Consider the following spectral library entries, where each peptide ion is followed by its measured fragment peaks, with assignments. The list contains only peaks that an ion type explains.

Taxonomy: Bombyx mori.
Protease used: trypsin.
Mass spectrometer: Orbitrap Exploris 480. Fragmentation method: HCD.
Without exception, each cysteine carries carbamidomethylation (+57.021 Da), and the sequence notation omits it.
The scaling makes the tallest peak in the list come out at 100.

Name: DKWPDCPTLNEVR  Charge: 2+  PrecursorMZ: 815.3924
159.0928 [14%] immonium W
175.1202 [7%] y(1)+
185.0935 [1%] internal-PD-CO
213.0886 [3%] internal-PD
226.1202 [19%] b(2)-H2O+
244.1308 [27%] b(2)+
274.1892 [7%] y(2)+
373.1201 [5%] internal-PDC
399.1665 [2%] internal-WPD
402.2162 [8%] a(3)+
403.2287 [2%] y(3)+
412.2009 [8%] b(3)-H2O+
413.1875 [4%] b(3)-NH3+
414.7356 [1%] y(7)++
430.2115 [29%] b(3)+
494.7515 [2%] y(8)++
517.2760 [3%] y(4)+
555.2828 [1%] internal-PTLNE
600.7924 [7%] y(10)++
630.3602 [2%] y(5)+
642.2892 [1%] b(5)+
685.3204 [2%] y(11)-NH3++
693.8317 [7%] y(11)++
731.4125 [2%] y(6)+
806.3929 [1%] precursor-H2O++
828.4639 [21%] y(7)+
988.4955 [25%] y(8)+
1103.5228 [10%] y(9)+
1182.5685 [1%] y(10)-H2O+
1183.5518 [3%] y(10)-NH3+
1200.5773 [100%] y(10)+
1386.6589 [7%] y(11)+
Assignment confidence: near certain

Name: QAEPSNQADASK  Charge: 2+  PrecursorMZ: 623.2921
130.0869 [9%] y(1)-NH3+
147.1138 [16%] y(1)+
157.0984 [9%] internal-PS-CO
172.1091 [30%] a(2)+
182.0933 [29%] b(2)-H2O+
183.0777 [25%] b(2)-NH3+
185.0936 [8%] internal-PS
200.1041 [34%] b(2)+
216.1355 [5%] y(2)-H2O+
234.1463 [17%] y(2)+
299.1367 [6%] internal-PSN
305.1836 [22%] y(3)+
311.1364 [28%] b(3)-H2O+
312.1205 [13%] b(3)-NH3+
329.1474 [33%] b(3)+
420.2123 [15%] y(4)+
427.1991 [10%] internal-PSNQ
450.7114 [6%] y(9)-NH3++
459.2229 [28%] y(9)++
491.2484 [21%] y(5)+
498.2355 [4%] internal-PSNQA
602.2831 [5%] y(6)-NH3+
609.2703 [4%] b(6)-H2O+
613.2625 [14%] internal-PSNQAD
614.2871 [23%] precursor-H2O++
619.3099 [8%] y(6)+
733.3526 [14%] y(7)+
737.3191 [5%] b(7)-H2O+
803.3613 [5%] y(8)-NH3+
808.3698 [4%] b(8)-H2O+
820.3815 [31%] y(8)+
899.4290 [7%] y(9)-H2O+
900.4171 [10%] y(9)-NH3+
917.4385 [100%] y(9)+
923.3827 [12%] b(9)-H2O+
994.4365 [4%] b(10)-H2O+
1028.4799 [8%] y(10)-H2O+
1029.4646 [4%] y(10)-NH3+
1046.4783 [14%] y(10)+
1117.5234 [6%] y(11)+
Assignment confidence: near certain

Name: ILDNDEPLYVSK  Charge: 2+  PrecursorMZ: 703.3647
147.1140 [28%] y(1)+
183.1494 [7%] internal-PL-CO
199.1819 [100%] a(2)+
201.1247 [25%] internal-LD-CO
211.1454 [12%] internal-PL
216.1355 [8%] y(2)-H2O+
227.1772 [29%] b(2)+
229.1198 [21%] internal-LD
230.0790 [10%] internal-DN
234.1463 [36%] y(2)+
333.2162 [22%] y(3)+
342.2059 [11%] b(3)+
345.1071 [8%] internal-DND
374.2119 [17%] internal-PLY
473.2791 [10%] internal-PLYV
474.1480 [7%] internal-DNDE
496.2814 [26%] y(4)+
706.4197 [65%] y(6)+
817.4550 [10%] y(7)-H2O+
835.4583 [16%] y(7)+
950.4898 [14%] y(8)+
1064.5364 [14%] y(9)+
1162.5433 [8%] y(10)-NH3+
1179.5618 [48%] y(10)+
1292.6438 [10%] y(11)+
Assignment confidence: very likely

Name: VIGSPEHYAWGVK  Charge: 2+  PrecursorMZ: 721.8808
185.1661 [100%] a(2)+
213.1613 [35%] b(2)+
270.1830 [16%] b(3)+
489.2863 [13%] y(4)+
543.7766 [35%] y(9)++
560.3260 [16%] y(5)+
606.7987 [10%] y(11)-H2O++
615.8022 [11%] y(11)++
712.8705 [11%] precursor-H2O++
860.4487 [23%] y(7)+
989.4889 [12%] y(8)+
1086.5448 [58%] y(9)+
1230.5974 [56%] y(11)+
Assignment confidence: near certain